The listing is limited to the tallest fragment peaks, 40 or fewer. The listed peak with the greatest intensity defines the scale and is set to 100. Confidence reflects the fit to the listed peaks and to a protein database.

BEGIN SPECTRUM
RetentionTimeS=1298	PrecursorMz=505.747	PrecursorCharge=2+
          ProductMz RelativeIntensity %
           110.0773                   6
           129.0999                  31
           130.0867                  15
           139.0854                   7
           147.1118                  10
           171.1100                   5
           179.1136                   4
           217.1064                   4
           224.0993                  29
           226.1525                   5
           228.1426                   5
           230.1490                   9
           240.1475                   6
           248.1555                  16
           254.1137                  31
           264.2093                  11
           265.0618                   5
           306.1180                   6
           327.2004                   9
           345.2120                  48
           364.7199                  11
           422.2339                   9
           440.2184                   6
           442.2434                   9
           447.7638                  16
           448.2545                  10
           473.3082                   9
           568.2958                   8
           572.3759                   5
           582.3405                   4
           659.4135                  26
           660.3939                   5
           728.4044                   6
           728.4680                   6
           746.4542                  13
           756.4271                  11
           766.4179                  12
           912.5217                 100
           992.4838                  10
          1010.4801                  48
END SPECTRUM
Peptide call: S[Phospho]PSSVKPTK
Posterior probability: 75%
Other contenders: SPS[Phospho]SVKPTK, probability 15%
Measured neutral mass: 1009.479 Da
Annotated peaks (best match): 147.1118: y1, 345.2120: y3, 473.3082: y4, 572.3759: y5, 659.4135: y6, 746.4542: y7, 265.0618: b2, 130.0867: y1-NH3, 230.1490: y2-H2O, 327.2004: y3-H2O, 364.7199: y7-H2O++, 254.1137: b3-H3PO4, 440.2184: b5-H3PO4, 766.4179: b8-H3PO4

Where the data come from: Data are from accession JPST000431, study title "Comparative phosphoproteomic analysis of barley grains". The sample: organism: Hordeum vulgare; material: seed embryo; extract: phosphopeptide enrichment (HAMMOC). The proteins were cleaved with trypsin. Spectra were acquired on TripleTOF 5600.